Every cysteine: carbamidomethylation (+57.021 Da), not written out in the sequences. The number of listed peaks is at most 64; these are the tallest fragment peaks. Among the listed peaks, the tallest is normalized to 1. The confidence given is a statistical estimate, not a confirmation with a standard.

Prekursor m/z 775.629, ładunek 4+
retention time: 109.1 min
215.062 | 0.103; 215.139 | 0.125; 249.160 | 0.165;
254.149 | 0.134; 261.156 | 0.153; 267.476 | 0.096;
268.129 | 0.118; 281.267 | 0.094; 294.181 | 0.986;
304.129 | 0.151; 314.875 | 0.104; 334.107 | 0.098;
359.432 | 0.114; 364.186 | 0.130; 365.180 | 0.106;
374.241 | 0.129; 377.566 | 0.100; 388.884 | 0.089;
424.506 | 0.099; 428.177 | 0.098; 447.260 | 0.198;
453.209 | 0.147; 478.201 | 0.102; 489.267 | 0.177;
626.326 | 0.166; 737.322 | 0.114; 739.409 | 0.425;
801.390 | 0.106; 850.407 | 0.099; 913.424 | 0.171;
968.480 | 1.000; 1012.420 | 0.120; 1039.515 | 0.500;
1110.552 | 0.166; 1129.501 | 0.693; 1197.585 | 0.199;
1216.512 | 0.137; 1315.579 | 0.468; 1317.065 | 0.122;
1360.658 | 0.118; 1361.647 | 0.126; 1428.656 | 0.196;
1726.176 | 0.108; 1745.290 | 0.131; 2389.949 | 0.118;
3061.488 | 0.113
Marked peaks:
- 261.156: y2
- 374.241: y3
- 489.267: y4
- 626.326: y5
- 739.409: y6
- 968.480: y9
- 1039.515: y10
- 1110.552: y11
- 1197.585: y12
- 1360.658: y13
- 913.424: b8
- 1129.501: b10
- 1315.579: b11
- 1428.656: b12
- 215.139: TL internal
- 334.107: SMD internal
- 364.186: LYS internal
- 453.209: HVTD internal
Match: VSMDLMHVTDWLPTLYSAAGGDIHDLNK
Reliability: 0.99
Lower-ranked matches: n/a
Modified residues: none; Theoretical neutral mass: 3098.4841 Da; Explained intensity: 55%; Backbone bonds with an ion: 14 of 27; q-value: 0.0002; Neutral mass: 3098.487 Da; Residues the ladder does not order: V1-V8, T9-D10, P13-L15, G20-D22, N27-K28

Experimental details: Cleaved with trypsin. Which instrument? Q Exactive.